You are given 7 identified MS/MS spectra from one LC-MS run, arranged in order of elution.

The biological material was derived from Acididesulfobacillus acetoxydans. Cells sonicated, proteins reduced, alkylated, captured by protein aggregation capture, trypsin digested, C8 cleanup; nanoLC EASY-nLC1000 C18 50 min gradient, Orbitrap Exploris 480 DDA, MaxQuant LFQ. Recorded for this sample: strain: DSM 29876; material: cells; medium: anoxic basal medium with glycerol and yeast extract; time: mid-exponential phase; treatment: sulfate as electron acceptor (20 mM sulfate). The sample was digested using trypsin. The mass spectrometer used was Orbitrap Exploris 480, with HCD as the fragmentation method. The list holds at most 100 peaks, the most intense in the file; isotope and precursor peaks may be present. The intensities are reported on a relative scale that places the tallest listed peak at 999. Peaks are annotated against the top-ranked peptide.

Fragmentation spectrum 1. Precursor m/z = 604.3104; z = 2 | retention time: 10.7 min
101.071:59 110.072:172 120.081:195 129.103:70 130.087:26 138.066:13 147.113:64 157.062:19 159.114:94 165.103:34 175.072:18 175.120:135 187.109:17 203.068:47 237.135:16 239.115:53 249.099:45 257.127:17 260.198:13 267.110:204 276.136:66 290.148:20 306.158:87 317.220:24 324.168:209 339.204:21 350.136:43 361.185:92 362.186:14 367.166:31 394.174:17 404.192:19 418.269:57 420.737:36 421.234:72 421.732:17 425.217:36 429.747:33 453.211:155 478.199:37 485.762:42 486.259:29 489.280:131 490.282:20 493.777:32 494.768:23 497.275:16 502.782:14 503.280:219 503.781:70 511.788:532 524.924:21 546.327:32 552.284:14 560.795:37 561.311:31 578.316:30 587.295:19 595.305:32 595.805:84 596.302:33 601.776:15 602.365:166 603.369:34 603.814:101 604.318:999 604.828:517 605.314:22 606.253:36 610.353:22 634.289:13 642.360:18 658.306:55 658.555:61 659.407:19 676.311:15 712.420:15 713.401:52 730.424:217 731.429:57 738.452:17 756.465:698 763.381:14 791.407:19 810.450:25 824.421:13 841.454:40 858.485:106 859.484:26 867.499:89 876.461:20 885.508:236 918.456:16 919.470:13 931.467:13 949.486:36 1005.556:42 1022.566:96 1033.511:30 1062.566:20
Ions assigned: 503.28 -> y8²⁺ | 730.42 -> y6 | 120.08 -> imm. F | 602.37 -> y5 | 175.12 -> y1 | 489.28 -> y4 | 858.49 -> y7 | 361.19 -> y3 | 595.81 -> precursor-NH3²⁺ | 421.23 -> y7-NH3²⁺ | 503.78 -> y8²⁺ isotope | 101.07 -> imm. Q | 731.43 -> y6 isotope | 713.40 -> y6-NH3 | 203.07 -> b2 | 350.14 -> b3 | 1005.56 -> y8 | 841.45 -> y7-NH3 | 560.80 -> y9²⁺ | 478.20 -> b4 | 606.25 -> b5 | 420.74 -> y7-H2O²⁺ | 603.37 -> y5 isotope | 596.30 -> precursor-NH3²⁺ isotope | 429.75 -> y7²⁺ | 595.31 -> precursor-H2O²⁺ | 1033.51 -> b9 | 859.48 -> y7 isotope | 494.77 -> y8-NH3²⁺ | 290.15 -> y2 | 490.28 -> y4 isotope | 404.19 -> int(FQQ) | 175.07 -> a2 | 421.73 -> y7-NH3²⁺ isotope | 712.42 -> y6-H2O | 362.19 -> y3 isotope | 552.28 -> y9-NH3²⁺
Peptide: SDFQQLKADR
Chance of being right: 0.99
Mass error: +5.7 ppm
Share of listed intensity explained: 30%
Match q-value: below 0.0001
Residues the ladder does not order: none
Likely interfering peptide: SVHEPLQTGLK (2+), giving 147.11 -> y1 | 187.11 -> b2 | 260.20 -> y2 | 317.22 -> y3 | 324.17 -> b3 | 418.27 -> y4 | 453.21 -> b4 | 546.33 -> y5 | 756.47 -> y7 | 791.41 -> b7 | 885.51 -> y8 | 949.49 -> b9 | 1022.57 -> y9 | 1062.57 -> b10

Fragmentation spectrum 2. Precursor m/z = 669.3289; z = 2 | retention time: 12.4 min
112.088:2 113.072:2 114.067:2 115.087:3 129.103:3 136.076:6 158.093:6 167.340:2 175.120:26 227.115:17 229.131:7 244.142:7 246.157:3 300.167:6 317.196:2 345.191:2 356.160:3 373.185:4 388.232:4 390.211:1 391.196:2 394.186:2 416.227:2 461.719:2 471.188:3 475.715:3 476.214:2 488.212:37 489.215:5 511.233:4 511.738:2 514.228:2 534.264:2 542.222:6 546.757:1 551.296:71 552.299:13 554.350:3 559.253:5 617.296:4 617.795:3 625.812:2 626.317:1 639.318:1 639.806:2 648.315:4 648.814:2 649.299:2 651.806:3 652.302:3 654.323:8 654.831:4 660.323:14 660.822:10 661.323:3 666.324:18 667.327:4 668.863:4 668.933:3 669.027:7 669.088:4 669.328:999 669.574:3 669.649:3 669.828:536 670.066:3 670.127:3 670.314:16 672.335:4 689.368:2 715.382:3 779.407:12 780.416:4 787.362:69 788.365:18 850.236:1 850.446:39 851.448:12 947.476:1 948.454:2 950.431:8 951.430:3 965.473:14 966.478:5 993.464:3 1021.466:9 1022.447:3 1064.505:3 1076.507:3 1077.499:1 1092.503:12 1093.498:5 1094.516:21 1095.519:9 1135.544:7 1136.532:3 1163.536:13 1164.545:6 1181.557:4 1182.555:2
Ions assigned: 669.33 -> precursor²⁺ | 669.83 -> precursor²⁺ isotope | 551.30 -> y5 | 787.36 -> b7 | 850.45 -> y8 | 488.21 -> b4 | 175.12 -> y1 | 1094.52 -> y10 | 788.37 -> b7 isotope | 666.32 -> y6 | 227.12 -> b2-NH3 | 965.47 -> y9 | 660.32 -> precursor-H2O²⁺ | 1163.54 -> b11 | 552.30 -> y5 isotope | 1092.50 -> b10 | 779.41 -> y7 | 851.45 -> y8 isotope | 660.82 -> precursor-H2O²⁺ isotope | 1021.47 -> b9 | 1095.52 -> y10 isotope | 950.43 -> b8 | 654.32 -> b6-H2O | 229.13 -> y2-NH3 | 1135.54 -> a11 | 244.14 -> b2 | 136.08 -> imm. Y | 1164.55 -> b11 isotope | 158.09 -> y1-NH3 | 542.22 -> b5-NH3 | 300.17 -> y3-NH3 | 1093.50 -> b10 isotope | 489.22 -> b4 isotope | 966.48 -> y9 isotope | 559.25 -> b5 | 617.30 -> y11-NH3²⁺ | 511.23 -> b9²⁺ | 672.34 -> b6 | 667.33 -> y6 isotope | 780.42 -> y7 isotope | 648.32 -> y6-H2O | 373.19 -> b3 | 388.23 -> y4 | 617.80 -> y11-NH3²⁺ isotope | 471.19 -> b4-NH3 | 951.43 -> b8 isotope | 661.32 -> precursor-H2O²⁺ 2nd isotope | 356.16 -> b3-NH3 | 475.72 -> b8²⁺ | 1076.51 -> y10-H2O | 1064.51 -> a10 | 246.16 -> y2 | 993.46 -> a9 | 317.20 -> y3 | 625.81 -> y11²⁺ | 511.74 -> b9²⁺ isotope | 649.30 -> y6-NH3 | 948.45 -> y9-NH3 | 394.19 -> b7²⁺ | 345.19 -> a3 | 534.26 -> y5-NH3 | 476.21 -> b8²⁺ isotope | 112.09 -> imm. R-NH3 | 546.76 -> b10²⁺ | 626.32 -> y11²⁺ isotope | 390.21 -> y7²⁺
Peptide: SREDAIDYAAAR
Chance of being right: 0.99
Mass error: +4.6 ppm
Share of listed intensity explained: 95%
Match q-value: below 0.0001
Residues the ladder does not order: none

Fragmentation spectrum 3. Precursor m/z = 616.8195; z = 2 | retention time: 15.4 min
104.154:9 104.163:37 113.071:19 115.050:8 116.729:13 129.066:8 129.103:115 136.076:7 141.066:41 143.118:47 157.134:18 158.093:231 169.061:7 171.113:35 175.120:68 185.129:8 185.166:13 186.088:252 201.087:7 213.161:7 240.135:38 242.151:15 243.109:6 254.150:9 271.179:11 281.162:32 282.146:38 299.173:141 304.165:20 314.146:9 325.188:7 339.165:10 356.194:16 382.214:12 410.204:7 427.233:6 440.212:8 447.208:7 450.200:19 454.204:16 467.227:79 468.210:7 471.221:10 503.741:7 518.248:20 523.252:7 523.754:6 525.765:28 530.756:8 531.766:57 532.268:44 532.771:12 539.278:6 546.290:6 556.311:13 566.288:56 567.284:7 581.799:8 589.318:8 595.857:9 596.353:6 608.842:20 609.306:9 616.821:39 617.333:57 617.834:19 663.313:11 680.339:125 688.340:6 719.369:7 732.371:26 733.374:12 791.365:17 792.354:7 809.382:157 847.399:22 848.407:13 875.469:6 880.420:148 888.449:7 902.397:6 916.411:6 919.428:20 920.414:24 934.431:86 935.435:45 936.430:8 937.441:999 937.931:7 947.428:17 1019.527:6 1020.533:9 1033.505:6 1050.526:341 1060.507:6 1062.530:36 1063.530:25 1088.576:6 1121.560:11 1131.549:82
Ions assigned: 158.09 -> y1-NH3 | 934.43 -> y7 | 175.12 -> y1 | 531.77 -> y8²⁺ | 143.12 -> a2 | 935.44 -> y7 isotope | 532.27 -> y8²⁺ isotope | 616.82 -> precursor²⁺ | 1062.53 -> y8 | 171.11 -> b2 | 732.37 -> y5 | 1063.53 -> y8 isotope | 847.40 -> y6 | 304.17 -> y2 | 848.41 -> y6 isotope | 532.77 -> y8²⁺ 2nd isotope | 733.37 -> y5 isotope | 936.43 -> y7 2nd isotope | 523.25 -> y8-NH3²⁺ | 523.75 -> y8-NH3²⁺ isotope | 546.29 -> y4
Peptide: AVKSDWELER
Chance of being right: 0.99
Mass error: +3.8 ppm
Share of listed intensity explained: 20%
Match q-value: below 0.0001
Residues the ladder does not order: A1-V2, E7-L8

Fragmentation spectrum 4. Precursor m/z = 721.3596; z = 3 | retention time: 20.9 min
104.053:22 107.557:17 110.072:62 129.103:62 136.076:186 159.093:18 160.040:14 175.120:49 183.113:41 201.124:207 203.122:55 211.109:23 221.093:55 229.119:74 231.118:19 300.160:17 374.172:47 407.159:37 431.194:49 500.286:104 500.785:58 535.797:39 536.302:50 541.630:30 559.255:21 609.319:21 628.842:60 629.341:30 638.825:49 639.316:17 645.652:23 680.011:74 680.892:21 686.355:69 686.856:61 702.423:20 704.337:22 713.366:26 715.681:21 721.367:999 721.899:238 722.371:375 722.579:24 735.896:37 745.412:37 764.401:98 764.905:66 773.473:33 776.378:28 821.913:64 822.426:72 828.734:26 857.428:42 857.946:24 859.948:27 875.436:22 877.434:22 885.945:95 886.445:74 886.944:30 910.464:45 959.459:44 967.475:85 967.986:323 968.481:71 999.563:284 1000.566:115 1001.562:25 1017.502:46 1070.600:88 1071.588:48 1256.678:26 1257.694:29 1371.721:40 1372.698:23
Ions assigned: 999.56 -> y9 | 201.12 -> a2 | 136.08 -> imm. Y | 1000.57 -> y9 isotope | 500.29 -> y9²⁺ | 764.40 -> y14²⁺ | 885.95 -> y17²⁺ | 1070.60 -> y10 | 967.48 -> y18²⁺ | 886.45 -> y17²⁺ isotope | 229.12 -> b2 | 686.36 -> y12²⁺ | 764.91 -> y14²⁺ isotope | 821.91 -> y15²⁺ | 686.86 -> y12²⁺ isotope | 628.84 -> y11²⁺ | 500.79 -> y9²⁺ isotope | 221.09 -> int(YG) | 536.30 -> y10²⁺ isotope | 431.19 -> b4-H2O | 175.12 -> y1 | 374.17 -> b3-H2O | 857.43 -> y16²⁺ | 1371.72 -> y12 | 535.80 -> y10²⁺ | 407.16 -> int(YGAD) | 735.90 -> y13²⁺ | 773.47 -> y7 | 886.94 -> y17²⁺ 2nd isotope | 629.34 -> y11²⁺ isotope | 1256.68 -> y11 | 1001.56 -> y9 2nd isotope | 211.11 -> b2-H2O | 877.43 -> y17-NH3²⁺ | 715.68 -> precursor-NH3³⁺ | 702.42 -> y6 | 159.09 -> imm. W
Peptide: EVYGADGVDWAPEAEAKAKR
Chance of being right: 0.99
Mass error: +6.0 ppm
Share of listed intensity explained: 44%
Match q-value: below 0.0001
Residues the ladder does not order: E1-V2, P12-E13, E15-K19

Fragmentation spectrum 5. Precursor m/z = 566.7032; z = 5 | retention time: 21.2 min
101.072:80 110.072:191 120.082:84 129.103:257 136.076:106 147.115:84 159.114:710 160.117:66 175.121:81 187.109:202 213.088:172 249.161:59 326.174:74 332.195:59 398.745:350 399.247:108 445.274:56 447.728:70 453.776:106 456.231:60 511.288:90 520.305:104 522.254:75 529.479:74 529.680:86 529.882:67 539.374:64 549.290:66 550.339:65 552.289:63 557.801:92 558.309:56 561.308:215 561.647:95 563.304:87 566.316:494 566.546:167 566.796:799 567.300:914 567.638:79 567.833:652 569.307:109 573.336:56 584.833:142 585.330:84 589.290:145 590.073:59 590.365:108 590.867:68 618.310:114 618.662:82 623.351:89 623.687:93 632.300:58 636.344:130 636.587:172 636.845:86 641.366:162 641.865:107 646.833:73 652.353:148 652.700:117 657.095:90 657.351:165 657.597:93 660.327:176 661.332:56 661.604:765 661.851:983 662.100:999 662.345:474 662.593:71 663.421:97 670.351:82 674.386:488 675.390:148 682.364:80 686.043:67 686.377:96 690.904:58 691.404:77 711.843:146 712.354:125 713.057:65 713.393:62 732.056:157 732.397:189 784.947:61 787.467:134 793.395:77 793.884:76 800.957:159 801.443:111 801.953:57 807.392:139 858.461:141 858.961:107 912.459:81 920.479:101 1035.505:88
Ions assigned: 159.11 -> a2 | 398.75 -> y7²⁺ | 187.11 -> b2 | 110.07 -> imm. H | 641.37 -> y11²⁺ | 800.96 -> y14²⁺ | 584.83 -> y10²⁺ | 858.46 -> y15²⁺ | 399.25 -> y7²⁺ isotope | 641.87 -> y11²⁺ isotope | 858.96 -> y15²⁺ isotope | 136.08 -> imm. Y | 520.31 -> y9²⁺ | 563.30 -> precursor-NH3⁵⁺ | 529.68 -> y23⁵⁺ isotope | 585.33 -> y10²⁺ isotope | 120.08 -> imm. F | 175.12 -> y1 | 691.40 -> y12²⁺ isotope | 529.48 -> y23⁵⁺ | 529.88 -> y23⁵⁺ 2nd isotope | 160.12 -> a2 isotope | 690.90 -> y12²⁺
Peptide: SVTADRVFTHDGYVLEKDGRPIPTR
Chance of being right: 0.90
Mass error: +8.0 ppm
Share of listed intensity explained: 20%
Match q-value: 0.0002
Residues the ladder does not order: S1-V2, T3-H10, G12-Y13, K17-D18, G19-T24
Likely interfering peptide: QAQQLTNQITQLQGK (3+), giving 147.12 -> y1 | 332.20 -> y3 | 569.31 -> b5 | 573.34 -> y5 | 670.35 -> b6 | 674.39 -> y6 | 787.47 -> y7 | 912.46 -> b8

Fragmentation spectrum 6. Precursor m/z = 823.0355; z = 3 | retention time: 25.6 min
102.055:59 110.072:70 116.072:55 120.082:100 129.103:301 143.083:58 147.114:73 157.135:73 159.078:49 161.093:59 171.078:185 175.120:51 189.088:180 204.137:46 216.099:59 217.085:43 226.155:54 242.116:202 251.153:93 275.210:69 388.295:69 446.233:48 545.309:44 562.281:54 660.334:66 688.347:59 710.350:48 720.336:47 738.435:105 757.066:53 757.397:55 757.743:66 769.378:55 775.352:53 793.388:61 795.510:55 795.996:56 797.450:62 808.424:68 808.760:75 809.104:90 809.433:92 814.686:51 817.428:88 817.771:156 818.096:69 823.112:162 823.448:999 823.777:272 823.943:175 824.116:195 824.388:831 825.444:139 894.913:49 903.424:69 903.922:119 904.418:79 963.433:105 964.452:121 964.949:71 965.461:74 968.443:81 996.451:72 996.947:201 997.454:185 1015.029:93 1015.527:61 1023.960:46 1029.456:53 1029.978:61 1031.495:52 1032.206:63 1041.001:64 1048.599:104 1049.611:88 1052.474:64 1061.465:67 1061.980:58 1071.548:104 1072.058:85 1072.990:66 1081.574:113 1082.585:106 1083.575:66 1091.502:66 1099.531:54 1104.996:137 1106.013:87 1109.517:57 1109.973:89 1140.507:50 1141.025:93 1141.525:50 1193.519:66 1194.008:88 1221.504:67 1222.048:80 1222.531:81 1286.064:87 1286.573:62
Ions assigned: 129.10 -> y1-H2O | 242.12 -> b3-H2O | 171.08 -> b2-H2O | 189.09 -> b2 | 964.45 -> y18-CH4SO²⁺ | 903.92 -> y16²⁺ isotope | 963.43 -> y9 | 120.08 -> imm. F | 904.42 -> y16²⁺ 2nd isotope | 147.11 -> y1 | 996.45 -> y18²⁺ | 964.95 -> y18-CH4SO²⁺ isotope | 903.42 -> y16²⁺ | 660.33 -> y6 | 1091.50 -> y10 | 1052.47 -> y19-NH3²⁺ | 793.39 -> y14²⁺ | 102.06 -> imm. E | 161.09 -> a2 | 775.35 -> y7 | 894.91 -> y16-NH3²⁺ | 446.23 -> y4 | 204.14 -> y2 | 545.31 -> y5
Peptide: STASEGEGYFSM[+15.9949]IKGMDDVNQGK
Chance of being right: 0.95
Mass error: +6.8 ppm
Share of listed intensity explained: 22%
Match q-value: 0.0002
Residues the ladder does not order: S1-T2, A3-E5, G6-E7, G8-Y9, F10-I13, G15-M16, N20-Q21

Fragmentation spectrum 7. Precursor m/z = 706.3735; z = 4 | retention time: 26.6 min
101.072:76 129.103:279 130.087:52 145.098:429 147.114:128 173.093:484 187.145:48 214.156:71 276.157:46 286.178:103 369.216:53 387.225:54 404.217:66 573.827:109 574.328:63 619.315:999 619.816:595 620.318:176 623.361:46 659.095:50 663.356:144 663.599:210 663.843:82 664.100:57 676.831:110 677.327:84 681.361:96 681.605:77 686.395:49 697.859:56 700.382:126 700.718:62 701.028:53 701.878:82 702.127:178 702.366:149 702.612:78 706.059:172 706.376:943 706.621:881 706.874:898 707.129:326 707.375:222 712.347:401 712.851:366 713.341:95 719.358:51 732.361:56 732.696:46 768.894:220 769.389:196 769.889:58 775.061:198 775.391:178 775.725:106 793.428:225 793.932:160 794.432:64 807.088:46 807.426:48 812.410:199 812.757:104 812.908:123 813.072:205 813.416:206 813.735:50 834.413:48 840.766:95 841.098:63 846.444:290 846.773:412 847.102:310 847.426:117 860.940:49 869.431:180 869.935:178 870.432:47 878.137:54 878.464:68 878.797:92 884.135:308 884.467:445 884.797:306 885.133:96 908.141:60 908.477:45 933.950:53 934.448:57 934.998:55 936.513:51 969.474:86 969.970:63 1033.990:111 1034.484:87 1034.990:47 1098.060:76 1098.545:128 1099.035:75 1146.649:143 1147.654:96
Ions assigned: 619.32 -> y10²⁺ | 706.38 -> precursor⁴⁺ | 706.87 -> precursor⁴⁺ 2nd isotope | 706.62 -> precursor⁴⁺ isotope | 619.82 -> y10²⁺ isotope | 173.09 -> b2 | 884.47 -> y23³⁺ isotope | 145.10 -> a2 | 846.77 -> y22³⁺ isotope | 712.35 -> y12²⁺ | 712.85 -> y12²⁺ isotope | 707.13 -> precursor⁴⁺ 3rd isotope | 847.10 -> y22³⁺ 2nd isotope | 884.14 -> y23³⁺ | 884.80 -> y23³⁺ 2nd isotope | 846.44 -> y22³⁺ | 129.10 -> y1-H2O | 793.43 -> b15²⁺ | 768.89 -> y13²⁺ | 813.42 -> y14²⁺ 2nd isotope | 812.41 -> y14²⁺ | 775.06 -> y20³⁺ | 869.43 -> y15²⁺ | 702.13 -> precursor-H2O⁴⁺ isotope | 775.39 -> y20³⁺ isotope | 869.94 -> y15²⁺ isotope | 620.32 -> y10²⁺ 2nd isotope | 793.93 -> b15²⁺ isotope | 663.36 -> y23⁴⁺ | 147.11 -> y1 | 812.91 -> y14²⁺ isotope | 1033.99 -> y18²⁺ | 676.83 -> y11²⁺ | 775.73 -> y20³⁺ 2nd isotope | 812.76 -> y21³⁺ | 286.18 -> b3 | 885.13 -> y23³⁺ 3rd isotope | 1034.48 -> y18²⁺ isotope | 969.47 -> y17²⁺ | 677.33 -> y11²⁺ isotope | 701.88 -> precursor-H2O⁴⁺ | 101.07 -> imm. Q | 404.22 -> y3 | 794.43 -> b15²⁺ 2nd isotope | 969.97 -> y17²⁺ isotope | 934.45 -> y16²⁺ isotope | 732.36 -> y19³⁺ | 387.23 -> b4 | 933.95 -> y16²⁺ | 369.22 -> b4-H2O | 130.09 -> y1-NH3 | 719.36 -> y6 | 807.43 -> b22³⁺ isotope | 870.43 -> y15²⁺ 2nd isotope | 1034.99 -> y18²⁺ 2nd isotope | 276.16 -> y2 | 732.70 -> y19³⁺ isotope | 807.09 -> b22³⁺
Peptide: TALTLKKEAENSLADYRAQLSDQEK
Chance of being right: 0.99
Mass error: +6.8 ppm
Share of listed intensity explained: 77%
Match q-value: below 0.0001
Residues the ladder does not order: T1-A2, Y16-Q19, L20-D22